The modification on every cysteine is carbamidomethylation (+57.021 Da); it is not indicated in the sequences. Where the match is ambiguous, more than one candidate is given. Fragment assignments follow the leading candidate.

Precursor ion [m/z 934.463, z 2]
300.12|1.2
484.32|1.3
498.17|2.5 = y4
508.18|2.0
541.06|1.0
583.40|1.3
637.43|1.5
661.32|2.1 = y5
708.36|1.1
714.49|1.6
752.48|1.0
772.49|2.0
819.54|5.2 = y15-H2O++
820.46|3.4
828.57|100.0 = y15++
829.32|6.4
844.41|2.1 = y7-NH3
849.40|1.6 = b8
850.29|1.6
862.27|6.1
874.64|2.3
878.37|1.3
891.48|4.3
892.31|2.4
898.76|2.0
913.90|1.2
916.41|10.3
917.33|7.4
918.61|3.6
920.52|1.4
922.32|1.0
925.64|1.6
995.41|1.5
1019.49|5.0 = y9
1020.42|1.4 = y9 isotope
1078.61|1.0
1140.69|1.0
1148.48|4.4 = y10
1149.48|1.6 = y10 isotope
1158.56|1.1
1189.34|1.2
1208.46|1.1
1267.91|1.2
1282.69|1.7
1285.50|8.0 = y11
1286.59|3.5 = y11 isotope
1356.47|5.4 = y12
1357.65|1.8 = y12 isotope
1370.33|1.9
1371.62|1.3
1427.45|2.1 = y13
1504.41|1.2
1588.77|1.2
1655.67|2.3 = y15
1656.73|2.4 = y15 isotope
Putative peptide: LVPMAAHEASSLYSEEK[+6.0201]
Confidence in the match: 99%
PTMs: a heavy SILAC label on K17
Calculated monoisotopic mass: 1866.9129 Da
Share of listed intensity explained: 64%
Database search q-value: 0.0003
Source protein: Tyrosine-protein phosphatase non-receptor type 23 (Ptpn23, Q6PB44)
Protein positions: 360-376
Organism: Mus musculus
Residues the ladder does not order: L1-V2, P3-M4, A9-L12, S14-K17

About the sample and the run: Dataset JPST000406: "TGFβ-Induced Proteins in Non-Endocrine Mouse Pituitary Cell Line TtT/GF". Organism of origin: Mus musculus. Experimental condition: strain: TtT/GF; material: cultured cells; silac mix: vehicle (light) and TGFβ (heavy); fraction: fraction 5. The peptides come from proteins digested with trypsin. Acquisition was done on LTQ Orbitrap. Fragment masses are of low resolution, good to about 0.5 m/z.